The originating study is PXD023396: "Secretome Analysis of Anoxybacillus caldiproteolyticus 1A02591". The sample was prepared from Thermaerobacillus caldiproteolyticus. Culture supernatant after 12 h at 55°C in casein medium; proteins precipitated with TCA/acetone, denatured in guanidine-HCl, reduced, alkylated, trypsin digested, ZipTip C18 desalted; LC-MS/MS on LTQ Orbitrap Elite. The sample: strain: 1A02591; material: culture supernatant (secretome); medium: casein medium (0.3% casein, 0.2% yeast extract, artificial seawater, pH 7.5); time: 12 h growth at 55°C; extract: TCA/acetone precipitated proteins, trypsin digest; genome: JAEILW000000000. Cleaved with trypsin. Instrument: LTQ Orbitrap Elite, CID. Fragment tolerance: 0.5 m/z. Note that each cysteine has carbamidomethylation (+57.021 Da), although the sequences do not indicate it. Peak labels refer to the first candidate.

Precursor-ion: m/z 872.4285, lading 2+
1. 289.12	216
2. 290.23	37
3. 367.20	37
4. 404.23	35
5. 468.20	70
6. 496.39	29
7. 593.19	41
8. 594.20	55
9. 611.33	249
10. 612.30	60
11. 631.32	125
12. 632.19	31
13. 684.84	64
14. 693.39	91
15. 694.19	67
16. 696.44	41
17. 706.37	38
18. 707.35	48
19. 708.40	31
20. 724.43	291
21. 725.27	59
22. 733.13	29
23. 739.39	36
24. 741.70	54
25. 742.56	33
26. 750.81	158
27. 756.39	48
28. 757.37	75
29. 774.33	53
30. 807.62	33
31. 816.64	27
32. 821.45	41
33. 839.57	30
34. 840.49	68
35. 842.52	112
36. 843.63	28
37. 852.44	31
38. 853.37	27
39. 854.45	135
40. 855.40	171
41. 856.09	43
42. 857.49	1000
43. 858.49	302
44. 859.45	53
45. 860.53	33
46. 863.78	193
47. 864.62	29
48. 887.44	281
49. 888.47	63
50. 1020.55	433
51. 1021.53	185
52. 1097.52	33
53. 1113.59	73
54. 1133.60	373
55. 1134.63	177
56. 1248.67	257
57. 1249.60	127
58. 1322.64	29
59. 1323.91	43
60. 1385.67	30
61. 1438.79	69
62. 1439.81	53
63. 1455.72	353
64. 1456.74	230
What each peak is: 289.12 y2+, 404.23 y3+, 468.20 a4+, 496.39 b4+, 593.19 b5-H2O+, 594.20 b5-NH3+, 611.33 b5+, 612.30 b5+ iso1, 631.32 y5+, 632.19 y5+ iso1, 693.39 y11++, 696.44 a6+, 706.37 b6-H2O+, 707.35 b6-NH3+, 724.43 b6+, 725.27 b6+ iso1, 750.81 y12++, 839.57 y7-H2O+, 840.49 y7-NH3+, 857.49 y7+, 858.49 y7+ iso1, 863.78 prec-H2O++, 887.44 b7+, 888.47 b7+ iso1, 1020.55 y8+, 1021.53 y8+ iso1, 1113.59 b9+, 1133.60 y9+, 1134.63 y9+ iso1, 1248.67 y10+, 1249.60 y10+ iso1, 1322.64 b11-H2O+, 1385.67 y11+, 1438.79 b12-NH3+, 1439.81 b12-NH3+ iso1, 1455.72 b12+, 1456.74 b12+ iso1
Peptide: LMNHDLYPEKVDNR
How sure: confident, 99%
Competing matches: -
Theoretical neutral mass: 1742.8410 Da | Intensity explained: 81% | Cleavages seen: 9 of 13 | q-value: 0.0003 | Protein match: NADPH-dependent 7-cyano-7-deazaguanine reductase (queF, A0A7V9Z559) | Position in protein: 97-110 | Order taken from the database: L1-M2, P8-E9, K10-V11, N13-R14